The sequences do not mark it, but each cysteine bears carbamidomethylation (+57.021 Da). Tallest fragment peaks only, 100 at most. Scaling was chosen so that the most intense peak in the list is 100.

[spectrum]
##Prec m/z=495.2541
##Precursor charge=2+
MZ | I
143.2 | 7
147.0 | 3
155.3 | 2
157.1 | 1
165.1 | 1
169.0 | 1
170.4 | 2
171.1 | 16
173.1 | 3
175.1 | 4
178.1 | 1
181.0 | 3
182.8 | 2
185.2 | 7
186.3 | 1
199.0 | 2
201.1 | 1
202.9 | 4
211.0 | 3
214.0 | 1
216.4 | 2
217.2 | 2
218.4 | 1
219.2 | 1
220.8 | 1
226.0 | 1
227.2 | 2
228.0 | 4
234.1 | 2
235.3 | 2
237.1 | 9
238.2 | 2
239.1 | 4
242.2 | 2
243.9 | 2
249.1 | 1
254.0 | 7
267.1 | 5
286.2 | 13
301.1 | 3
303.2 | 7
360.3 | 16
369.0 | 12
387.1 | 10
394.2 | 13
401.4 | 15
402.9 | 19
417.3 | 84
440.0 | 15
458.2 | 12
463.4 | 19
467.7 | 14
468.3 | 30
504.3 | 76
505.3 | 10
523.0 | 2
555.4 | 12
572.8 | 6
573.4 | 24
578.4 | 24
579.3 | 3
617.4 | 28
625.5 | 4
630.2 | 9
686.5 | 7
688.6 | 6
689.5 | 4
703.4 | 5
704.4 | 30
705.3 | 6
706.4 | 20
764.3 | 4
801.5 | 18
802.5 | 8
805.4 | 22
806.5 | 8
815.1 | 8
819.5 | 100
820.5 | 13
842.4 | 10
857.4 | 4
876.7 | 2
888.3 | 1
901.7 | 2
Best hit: AVDSLSGGQR (prob. 0.99)
Chemical formula: C39H68N14O16 | Calculated mass: 988.4938 Da | Share of listed intensity explained: 60% | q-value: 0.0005 | Source protein: Probable siderophore transport system ATP-binding protein YusV (yusV, O32188) | Position in protein: 138-147 | Observed mass: 988.494 Da
Peak assignments: 175.1: y(1), 303.2: y(2), 360.3: y(3), 417.3: y(4), 504.3: y(5), 617.4: y(6), 704.4: y(7), 819.5: y(8), 171.1: b(2), 286.2: b(3), 573.4: b(6), 686.5: y(7)-H2O, 801.5: y(8)-H2O, 401.4: y(8)-H2O^2, 468.3: b(5)-H2O, 555.4: b(6)-H2O, 143.2: a(2), 505.3: y(5) isotope, 705.3: y(7) isotope, 802.5: y(8)-H2O isotope, 820.5: y(8) isotope

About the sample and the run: The sample analysed here came from Bacillus subtilis subsp. subtilis str. 168. Recorded for this sample: strain: 168; material: cells; medium: LB; extract: anti-FLAG affinity pull-down, in-gel tryptic digest. enzyme=trypsin. The instrument was Q Exactive Plus. The fragment scans are low resolution (about ±0.5 m/z).